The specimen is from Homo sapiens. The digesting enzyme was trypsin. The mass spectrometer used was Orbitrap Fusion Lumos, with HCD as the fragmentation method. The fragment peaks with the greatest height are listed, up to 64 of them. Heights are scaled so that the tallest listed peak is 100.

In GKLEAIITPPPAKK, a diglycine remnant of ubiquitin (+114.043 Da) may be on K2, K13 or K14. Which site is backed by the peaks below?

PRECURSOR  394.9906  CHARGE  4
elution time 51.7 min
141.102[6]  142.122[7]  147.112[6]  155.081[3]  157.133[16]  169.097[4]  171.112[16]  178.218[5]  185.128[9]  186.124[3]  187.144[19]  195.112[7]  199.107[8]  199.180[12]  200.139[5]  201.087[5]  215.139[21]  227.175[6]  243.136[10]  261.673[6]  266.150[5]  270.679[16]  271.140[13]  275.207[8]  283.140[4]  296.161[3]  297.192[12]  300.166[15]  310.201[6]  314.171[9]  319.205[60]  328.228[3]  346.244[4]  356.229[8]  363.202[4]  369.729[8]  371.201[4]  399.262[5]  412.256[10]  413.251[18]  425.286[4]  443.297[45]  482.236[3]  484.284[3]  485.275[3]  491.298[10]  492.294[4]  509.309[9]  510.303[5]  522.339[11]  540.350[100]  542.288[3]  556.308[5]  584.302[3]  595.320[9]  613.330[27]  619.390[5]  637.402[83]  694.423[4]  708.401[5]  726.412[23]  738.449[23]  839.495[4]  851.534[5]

ion(s): y6(2+) at 319.205, y5 at 540.350 and y6 at 637.402 | fits: K2 | does not fit: K13. y6(2+) at 319.205, y5 at 540.350 and y6 at 637.402 can be matched with the modification on K2, but not with it on K14. The position is K2, as in GK[+114.0429]LEAIITPPPAKK.

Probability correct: 99%
Fragment ions: 141.102 int. PA-CO, 147.112 y1, 157.133 int. AI-CO, 169.097 int. PA, 171.112 int. TP-CO, 185.128 int. AI, 187.144 int. IT-CO, 195.112 int. PP, 199.107 int. TP, 199.180 int. II-CO, 200.139 int. AK, 201.087 int. EA, 215.139 int. IT, 227.175 int. II, 266.150 int. PPA, 270.679 y5(2+), 275.207 y2, 283.140 b2-NH3, 296.161 int. TPP, 297.192 int. PAK, 300.166 b2, 314.171 int. LEA, 319.205 y6(2+), 346.244 y3, 356.229 int. K[+114.0429]L, 363.202 int. PPPA, 369.729 y7(2+), 399.262 int. AIIT, 413.251 b3, 425.286 y4-H2O, 443.297 y4, 491.298 int. PPPAK, 510.303 b9-H2O(2+), 540.350 y5, 542.288 b4, 556.308 int. K[+114.0429]LEA, 595.320 b5-H2O, 613.330 b5, 637.402 y6, 708.401 b6-H2O, 726.412 b6, 738.449 y7, 839.495 b7, 851.534 y8